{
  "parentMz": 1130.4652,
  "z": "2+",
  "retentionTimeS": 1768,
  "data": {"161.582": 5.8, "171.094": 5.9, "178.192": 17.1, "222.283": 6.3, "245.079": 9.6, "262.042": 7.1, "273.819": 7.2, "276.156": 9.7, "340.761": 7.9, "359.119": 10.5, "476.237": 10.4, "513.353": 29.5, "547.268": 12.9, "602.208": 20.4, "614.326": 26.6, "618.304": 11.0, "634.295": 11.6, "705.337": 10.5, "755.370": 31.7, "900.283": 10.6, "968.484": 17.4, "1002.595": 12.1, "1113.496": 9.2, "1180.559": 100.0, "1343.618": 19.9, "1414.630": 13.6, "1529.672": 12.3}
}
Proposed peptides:
1) DENNEEDAYPDNVHAAAEEK	99%
Modifications: none
Molecular formula: C92H134N26O41
Matched intensity: 64%
Source protein: Cationic amino acid transporter 2 (SLC7A2, P52569)
Protein positions: 613-632
Stretches of unproven order: D1-E2, N4-E5, D7-A8, P10-D11, N12-V13, A17-E18, E19-K20
Identified fragments:
* 245.08 = b(2)
* 276.16 = y(2)
* 359.12 = b(3)
* 476.24 = y(4)
* 547.27 = y(5)
* 602.21 = b(5)
* 618.30 = y(6)
* 634.30 = internal-PDNVHA
* 755.37 = y(7)
* 900.28 = b(8)-NH3
* 968.48 = y(9)
* 1180.56 = y(11)
* 1343.62 = y(12)
* 1529.67 = y(14)

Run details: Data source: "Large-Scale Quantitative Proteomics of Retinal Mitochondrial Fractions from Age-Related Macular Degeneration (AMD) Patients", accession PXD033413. Sample: Homo sapiens. Sample conditions: material: retinal pigment epithelium, organelle-enriched fraction; clinical group: early AMD (Minnesota Grading System stage 2). The digest was prepared with trypsin. What were the spectra measured on? Orbitrap Fusion Lumos.